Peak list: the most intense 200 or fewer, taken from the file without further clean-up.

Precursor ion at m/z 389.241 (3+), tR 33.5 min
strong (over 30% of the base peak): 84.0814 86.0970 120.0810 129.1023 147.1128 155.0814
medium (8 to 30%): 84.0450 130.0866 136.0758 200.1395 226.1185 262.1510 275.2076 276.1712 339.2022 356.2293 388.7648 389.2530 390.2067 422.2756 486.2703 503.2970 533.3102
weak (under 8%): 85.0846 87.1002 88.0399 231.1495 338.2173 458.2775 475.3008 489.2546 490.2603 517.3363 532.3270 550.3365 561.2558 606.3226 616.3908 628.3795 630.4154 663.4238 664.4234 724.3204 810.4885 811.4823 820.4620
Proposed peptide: KNIFLQFKK
Estimated confidence: 0.99
PTMs: none
Calculated mass: 1164.7019 Da
Source protein: Double-stranded RNA-specific adenosine deaminase (Adar, Q99MU3)
Measured neutral mass: 1164.701 Da
Peak identities: 147.1128: y1, 275.2076: y2, 422.2756: y3, 550.3365: y4, 663.4238: y5, 810.4885: y6, 356.2293: b3, 503.2970: b4, 129.1023: y1-H2O, 130.0866: y1-NH3, 532.3270: y4-H2O, 533.3102: y4-NH3, 226.1185: b2-NH3, 338.2173: b3-H2O, 339.2022: b3-NH3, 486.2703: b4-NH3, 475.3008: a4, 276.1712: FK internal, 84.0450: immonium Q-NH3, 84.0814: immonium K-NH3, 86.0970: immonium L/I, 120.0810: immonium F, 85.0846: immonium K-NH3 isotope, 87.1002: immonium L/I isotope, 664.4234: y5 isotope

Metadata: Species sampled: Mus musculus. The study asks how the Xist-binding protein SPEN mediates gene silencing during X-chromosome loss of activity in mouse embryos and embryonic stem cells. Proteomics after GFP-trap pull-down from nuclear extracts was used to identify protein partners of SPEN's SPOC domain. Recorded for this sample: material: nuclear extract; extract: GFP-trap immunoprecipitate. Cleavage enzyme: trypsin. Run on Q Exactive HF-X, fragmented with HCD.